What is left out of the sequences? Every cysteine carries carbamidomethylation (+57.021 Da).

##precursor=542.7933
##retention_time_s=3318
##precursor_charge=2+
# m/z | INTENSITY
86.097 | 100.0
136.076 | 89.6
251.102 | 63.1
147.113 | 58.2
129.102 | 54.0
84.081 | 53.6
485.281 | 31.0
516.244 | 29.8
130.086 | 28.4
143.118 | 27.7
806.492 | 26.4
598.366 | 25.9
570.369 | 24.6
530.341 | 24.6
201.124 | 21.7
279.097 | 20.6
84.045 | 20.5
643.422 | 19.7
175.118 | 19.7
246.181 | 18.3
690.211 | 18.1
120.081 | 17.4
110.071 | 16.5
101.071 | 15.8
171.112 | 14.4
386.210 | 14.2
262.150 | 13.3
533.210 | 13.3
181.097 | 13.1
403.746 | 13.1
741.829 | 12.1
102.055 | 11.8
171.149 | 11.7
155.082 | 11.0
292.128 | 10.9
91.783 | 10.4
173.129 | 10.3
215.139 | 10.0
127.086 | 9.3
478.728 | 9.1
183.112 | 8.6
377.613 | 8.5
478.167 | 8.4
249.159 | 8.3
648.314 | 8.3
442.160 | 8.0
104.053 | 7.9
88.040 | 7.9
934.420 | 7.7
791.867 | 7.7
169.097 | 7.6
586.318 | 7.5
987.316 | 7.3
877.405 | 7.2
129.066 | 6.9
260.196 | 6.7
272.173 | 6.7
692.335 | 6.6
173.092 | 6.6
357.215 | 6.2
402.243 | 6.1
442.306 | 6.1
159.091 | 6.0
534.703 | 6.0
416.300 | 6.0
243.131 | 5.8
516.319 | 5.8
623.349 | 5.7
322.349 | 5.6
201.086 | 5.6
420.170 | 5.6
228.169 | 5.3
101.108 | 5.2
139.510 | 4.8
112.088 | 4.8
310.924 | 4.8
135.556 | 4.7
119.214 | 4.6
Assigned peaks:
147.11  y1 +K
416.30  y3 +IR
530.34  y4 +N
643.42  y5 +I
806.49  y6 +Y
403.75  y6²⁺
485.28  y7²⁺ +Y
279.10  b2 +DY
442.16  b3 +Y
129.10  y1-H2O
130.09  y1-NH3
88.04  a1
251.10  a2
84.08  Imm-K-NH3
86.10  Imm-L/I
101.11  Imm-K
112.09  Imm-R-NH3
136.08  Imm-Y
Top candidate: DYYINIRK
Confidence: high
Calculated mass: 1083.5713 Da | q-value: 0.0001 | Source protein: ATP-dependent RNA helicase DHX15 (Dhx15, O35286) | Taxon: Mus musculus | Order taken from the database: I6-R7

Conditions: Taxon: Mus musculus. Frozen retinas ground in liquid nitrogen, lysed in SDC buffer, reduced with TCEP, alkylated with chloroacetamide, digested with Lys-C and trypsin, desalted on C18; label-free DDA LC-MS/MS on Q Exactive, MaxQuant/MaxLFQ quantification. Sample conditions: material: retina; genotype: wild type; health: healthy; time: postnatal day 38; setting: dark rearing to postnatal day 28, then cyclic light rearing for 9 days; sex: female. Protease: trypsin. Fragmentation by HCD; spectra measured on Q Exactive.